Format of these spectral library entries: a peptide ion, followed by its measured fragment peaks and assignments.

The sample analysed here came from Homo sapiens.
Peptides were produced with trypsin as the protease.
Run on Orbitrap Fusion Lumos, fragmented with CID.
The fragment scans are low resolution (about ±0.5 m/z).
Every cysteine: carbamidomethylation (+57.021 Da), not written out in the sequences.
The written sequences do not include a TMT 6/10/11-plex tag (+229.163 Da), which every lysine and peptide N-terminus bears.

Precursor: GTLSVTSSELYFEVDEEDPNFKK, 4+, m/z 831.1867
376.3;9 "y1+" | 505.4;8 | 546.6;100 "y5++ or b9++" | 603.0;23 | 604.1;41 "y6++"
668.5;31 "y7++" | 684.5;42 "b11++" | 687.5;11 "b5+" | 703.4;9 | 724.2;7
733.0;31 "y8++" | 758.2;17 "b12++" | 782.2;8 | 790.6;44 "y9++" | 791.5;16
800.2;7 | 804.2;8 | 810.5;10 | 813.6;10 "b13-H2O++" | 818.8;9
819.7;12 | 822.5;13 "b13++" | 840.1;12 "y10++" | 871.9;12 "b14++" | 872.6;16
904.7;26 "y11++" | 978.2;37 "y12++" | 979.0;7 | 983.3;9 | 985.3;22 "b16-H2O++"
1050.8;7 "y13-H2O++" | 1058.8;13 "b17++" | 1059.6;21 "y13++" | 1060.6;8 | 1091.6;10 "b9+ or y5+"
1116.5;9 "y14++ or b18++" | 1204.7;14 "b10+" | 1367.7;13 "b11+ or y19++" | 1368.7;7 | 1515.8;7
Match confidence: confident

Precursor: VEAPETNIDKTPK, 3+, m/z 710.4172
230.2;15 | 315.4;7 | 329.3;8 "b1+" | 343.3;18 | 430.3;25 "a2+"
458.3;15 "b2+" | 466.5;100 "y4++" | 473.4;23 "y2+" | 501.4;12 "a3+" | 511.4;11 "b3-H2O+"
524.1;7 "y5++" | 529.4;47 "b3+" | 670.6;12 | 688.1;18 "y8++" | 689.0;6
692.6;13 | 695.6;12 | 696.3;24 | 699.3;7 | 701.7;14
702.7;8 | 704.7;30 "prec-H2O+++" | 755.5;11 "b5+" | 778.7;10 "b10++" | 800.9;16 "y10++"
801.7;27 | 829.2;24 "b11++" | 836.8;27 "y11++" | 901.2;28 "y12++" | 902.0;8
950.8;17 | 977.9;9 | 978.8;7 | 979.6;8 | 986.5;25
987.3;57 | 988.2;53 | 989.1;10 | 1198.6;27 "b9+" | 1199.6;21 "b9+ isotope"
Match confidence: confident

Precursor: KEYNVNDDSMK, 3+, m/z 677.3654
358.8;16 "b2++" | 376.4;10 "y1+" | 497.3;44 "b4++" | 533.0;14 | 546.9;25 "b5++"
585.5;24 | 586.4;12 | 594.4;48 "y3+" | 604.0;28 "b6++" | 625.3;10
634.3;10 | 649.7;10 | 655.6;13 | 659.5;25 | 660.5;24
661.5;89 "b7++" | 662.4;14 | 668.4;66 | 669.2;14 | 671.7;100 "prec-H2O+++"
709.5;34 "y4+" | 710.5;13 "y4+ isotope" | 718.9;52 "b8++" | 719.5;27 | 762.5;20 "b9++"
768.5;14 | 769.5;19 | 824.4;19 "y5+" | 828.1;13 "b10++" | 901.3;11
928.2;13 | 929.1;12 | 936.8;48 | 937.7;63 | 938.5;46
1037.4;10 "y7+" | 1196.7;12 | 1197.7;11 | 1198.8;11 | 1199.7;11
Match confidence: confident

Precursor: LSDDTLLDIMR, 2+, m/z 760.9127
343.4;8 "b1+" | 419.3;49 "y3+" | 420.2;20 | 545.4;42 "b3+" | 546.3;16
587.8;8 | 644.4;14 | 660.5;43 "b4+" | 661.4;29 | 723.2;9
731.3;10 | 732.9;9 | 735.0;13 | 739.4;13 | 740.4;14
743.5;12 "y6-NH3+ or b5-H2O+" | 746.5;9 | 748.2;10 | 752.4;45 | 861.6;30 "y7+"
862.6;34 | 874.6;10 "b6+" | 875.6;11 | 976.6;22 "y8+" | 977.5;54
978.5;20 | 988.6;10 | 1018.2;8 | 1062.5;14 | 1102.5;37 "b8+"
1103.5;100 | 1104.4;12 | 1178.6;11 "y10+" | 1179.6;24 | 1216.6;15
1292.8;8 | 1347.7;19 | 1364.6;16 | 1365.7;11 | 1366.7;14
Match confidence: confident